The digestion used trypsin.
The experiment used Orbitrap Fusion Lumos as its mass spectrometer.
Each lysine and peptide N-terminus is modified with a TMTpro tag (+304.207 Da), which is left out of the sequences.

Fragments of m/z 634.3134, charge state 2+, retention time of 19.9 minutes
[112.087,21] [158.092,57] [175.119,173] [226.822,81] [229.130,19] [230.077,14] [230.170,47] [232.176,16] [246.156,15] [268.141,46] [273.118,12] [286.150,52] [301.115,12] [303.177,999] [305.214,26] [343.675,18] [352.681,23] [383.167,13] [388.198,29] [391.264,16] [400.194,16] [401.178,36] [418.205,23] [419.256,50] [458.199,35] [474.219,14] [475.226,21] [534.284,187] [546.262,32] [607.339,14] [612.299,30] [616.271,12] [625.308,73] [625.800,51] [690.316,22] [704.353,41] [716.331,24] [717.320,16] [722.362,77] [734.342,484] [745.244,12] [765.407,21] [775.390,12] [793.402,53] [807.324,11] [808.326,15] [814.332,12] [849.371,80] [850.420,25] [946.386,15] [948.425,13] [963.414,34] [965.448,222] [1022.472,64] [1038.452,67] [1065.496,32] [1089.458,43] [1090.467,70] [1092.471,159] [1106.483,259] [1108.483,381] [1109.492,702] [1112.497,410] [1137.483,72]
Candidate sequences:
* NDTSAGDGAR (very high, 99%)
Molecular formula: C43[13C]7H83N15[15N]2O21
Calculated mass: 1266.6125 Da
Precursor mass error: -0.2 ppm
Neutral mass: 1266.612 Da
Residues the ladder does not order: T3-S4
Annotated peaks: y1 175.119; y2 246.156; y3 303.177; y4 418.205; y5 475.226; y6 546.262; y8 734.342; y9 849.371; b1 419.256; b2 534.284; b4 722.362; b5 793.402; b6 850.420; b7 965.448; b8 1022.472; y1-NH3 158.092; y2-NH3 229.130; y3-NH3 286.150; y4-H2O 400.194; y4-NH3 401.178; y5-NH3 458.199; y7-NH3 616.271; y8-H2O 716.331; y8-NH3 717.320; b4-H2O 704.353; b5-H2O 775.390; b7-NH3 948.425; a1 391.264; a3 607.339; a5 765.407; prec-H2O 2+ 625.308; prec-NH3 2+ 625.800; int GDG 230.077; int AGDG 301.115; immonium R-NH3 112.087; cleaved tag 305.214